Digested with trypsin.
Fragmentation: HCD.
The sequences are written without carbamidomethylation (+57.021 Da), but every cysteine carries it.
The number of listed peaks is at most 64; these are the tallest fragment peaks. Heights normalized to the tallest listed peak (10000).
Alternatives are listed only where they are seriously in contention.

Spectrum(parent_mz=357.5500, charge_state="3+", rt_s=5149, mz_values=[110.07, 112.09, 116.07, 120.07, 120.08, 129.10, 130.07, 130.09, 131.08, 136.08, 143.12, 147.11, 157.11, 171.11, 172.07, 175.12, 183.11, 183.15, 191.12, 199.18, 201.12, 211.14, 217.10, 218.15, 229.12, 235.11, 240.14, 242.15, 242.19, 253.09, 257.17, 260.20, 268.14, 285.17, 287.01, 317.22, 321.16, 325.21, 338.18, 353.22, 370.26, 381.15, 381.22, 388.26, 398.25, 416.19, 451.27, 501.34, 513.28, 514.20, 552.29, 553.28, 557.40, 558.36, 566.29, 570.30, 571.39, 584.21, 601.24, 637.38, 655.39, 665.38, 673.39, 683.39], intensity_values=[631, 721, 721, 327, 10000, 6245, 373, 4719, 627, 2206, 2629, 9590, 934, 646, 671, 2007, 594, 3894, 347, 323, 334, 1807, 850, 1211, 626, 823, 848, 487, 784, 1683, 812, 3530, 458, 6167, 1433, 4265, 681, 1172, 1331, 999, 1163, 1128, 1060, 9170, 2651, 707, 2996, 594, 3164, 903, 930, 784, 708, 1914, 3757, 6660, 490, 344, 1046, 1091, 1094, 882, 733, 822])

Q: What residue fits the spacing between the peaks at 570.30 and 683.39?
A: Here the gap is 113.09, a match for leucine or isoleucine (L/I) with its residue mass of 113.08.

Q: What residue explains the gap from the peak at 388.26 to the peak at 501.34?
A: That is a gap of 113.08, so it matches leucine or isoleucine (L/I) (residue mass 113.08).

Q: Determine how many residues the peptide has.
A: 10 residues in total.

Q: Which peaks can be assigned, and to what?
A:
147.11  y1
260.20  y2
317.22  y3
388.26  y4
501.34  y5
558.36  y6
673.39  y7
285.17  b2
398.25  b3
513.28  b4
570.30  b5
683.39  b6
129.10  y1-H2O
130.09  y1-NH3
242.19  y2-H2O
268.14  b2-NH3
381.22  b3-NH3
191.12  b3-NH3++
552.29  b5-H2O
665.38  b6-H2O
257.17  a2
370.26  a3
655.39  a6
143.12  int. GL-CO
171.11  int. GL
201.12  int. LD-CO
229.12  int. LD
242.15  int. QL
112.09  Imm-R-NH3

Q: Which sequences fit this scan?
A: RQLDGLAGLK (very strong)